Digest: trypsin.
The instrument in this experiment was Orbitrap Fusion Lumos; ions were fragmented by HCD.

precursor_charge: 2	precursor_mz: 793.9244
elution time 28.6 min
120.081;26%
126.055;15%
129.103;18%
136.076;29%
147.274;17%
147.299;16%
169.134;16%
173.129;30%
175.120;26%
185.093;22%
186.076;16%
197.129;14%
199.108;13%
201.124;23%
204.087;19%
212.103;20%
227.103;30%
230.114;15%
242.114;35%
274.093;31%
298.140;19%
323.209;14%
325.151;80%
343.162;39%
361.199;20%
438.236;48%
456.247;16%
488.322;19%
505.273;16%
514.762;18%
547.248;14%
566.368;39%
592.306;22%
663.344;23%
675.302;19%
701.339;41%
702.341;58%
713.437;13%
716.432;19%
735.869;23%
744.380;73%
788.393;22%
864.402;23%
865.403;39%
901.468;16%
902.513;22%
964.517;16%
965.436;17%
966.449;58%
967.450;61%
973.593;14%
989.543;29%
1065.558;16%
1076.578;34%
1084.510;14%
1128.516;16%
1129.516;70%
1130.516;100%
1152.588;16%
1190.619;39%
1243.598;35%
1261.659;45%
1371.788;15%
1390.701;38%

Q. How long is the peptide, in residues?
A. 14 residues in total.

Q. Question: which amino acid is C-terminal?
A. Arginine (R).

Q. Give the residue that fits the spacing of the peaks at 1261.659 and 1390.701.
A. A residue mass of 129.043, that of glutamate (E), matches the observed gap of 129.042.

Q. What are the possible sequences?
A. VPEANSSWLDTVIR
Assignment confidence: 0.90

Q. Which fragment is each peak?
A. 169.13 is a2; 175.12 is y1; 197.13 is b2; 298.14 is int(PEA); 488.32 is y4; 716.43 is y6; 735.87 is y13-NH3 2+; 744.38 is y13 2+; 902.51 is y7; 967.45 is b9-NH3; 989.54 is y8; 1076.58 is y9; 1190.62 is y10; 1261.66 is y11; 1390.70 is y12

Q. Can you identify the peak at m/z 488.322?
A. That's y4 at m/z 488.322, in other words the last 4 residues (TVIR), charge 1+.

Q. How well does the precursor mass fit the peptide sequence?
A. Theoretical m/z = 793.9123, thus error = +15.3 ppm.